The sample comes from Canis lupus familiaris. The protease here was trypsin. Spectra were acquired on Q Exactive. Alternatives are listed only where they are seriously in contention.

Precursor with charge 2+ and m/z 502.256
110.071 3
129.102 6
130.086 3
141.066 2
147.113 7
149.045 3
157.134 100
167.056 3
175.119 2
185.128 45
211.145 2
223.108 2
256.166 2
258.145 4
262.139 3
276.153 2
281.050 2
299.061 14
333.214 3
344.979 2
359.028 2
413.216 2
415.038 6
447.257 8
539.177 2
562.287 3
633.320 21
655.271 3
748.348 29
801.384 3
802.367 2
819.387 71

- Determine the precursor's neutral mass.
  1002.497 Da, from (m/z − 1.00728) × 2.

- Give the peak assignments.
  m/z 157.13: a2
m/z 819.39: y8
m/z 185.13: b2
m/z 748.35: y7
m/z 633.32: y6
m/z 447.26: y4
m/z 147.11: y1
m/z 129.10: y1-18
m/z 333.21: y3
m/z 562.29: y5
m/z 130.09: y1-17
m/z 256.17: b3
m/z 802.37: y8-17

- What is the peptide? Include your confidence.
  ALADADNSVK
Conf.: 0.99